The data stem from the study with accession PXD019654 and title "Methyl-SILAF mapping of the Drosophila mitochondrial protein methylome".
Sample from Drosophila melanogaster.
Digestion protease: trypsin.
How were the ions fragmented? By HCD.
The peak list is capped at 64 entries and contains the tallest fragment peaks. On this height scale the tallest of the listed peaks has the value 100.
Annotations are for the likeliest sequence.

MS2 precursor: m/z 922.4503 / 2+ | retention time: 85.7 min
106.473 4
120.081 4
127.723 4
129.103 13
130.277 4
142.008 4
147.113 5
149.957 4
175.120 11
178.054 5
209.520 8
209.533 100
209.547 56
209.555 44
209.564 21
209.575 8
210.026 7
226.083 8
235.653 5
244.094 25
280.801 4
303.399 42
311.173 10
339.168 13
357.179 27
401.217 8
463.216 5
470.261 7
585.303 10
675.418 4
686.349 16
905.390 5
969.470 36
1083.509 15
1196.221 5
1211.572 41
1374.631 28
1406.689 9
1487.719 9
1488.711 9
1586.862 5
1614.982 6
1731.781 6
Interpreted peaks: 175.120 (y(1)+ +R) | 401.217 (y(3)+ +PE) | 585.303 (y(5)+ +PS) | 686.349 (y(6)+ +T) | 969.470 (y(9)+ +PGE) | 1083.509 (y(10)+ +N) | 1211.572 (y(12)+ +GA) | 1374.631 (y(13)+ +Y) | 1487.719 (y(14)+ +L) | 244.094 (b(2)+ +EN) | 357.179 (b(3)+ +I) | 470.261 (b(4)+ +L) | 226.083 (b(2)-H2O+) | 339.168 (b(3)-H2O+) | 1488.711 (y(14)+ iso1)
Call: ENILYGANPGETPSPER
Probability correct: 99%
Mods: none | Molecular formula: C79H122N22O29 | Calculated monoisotopic mass: 1842.8748 Da | Error: +6.1 ppm | Share of listed intensity explained: 40% | Cleavages seen: 10 of 16 | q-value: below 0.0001 | Source protein: LD18126p (EG:171D11.2, Q8SWW9) | Position in protein: 539-555 | Observed mass: 1842.886 Da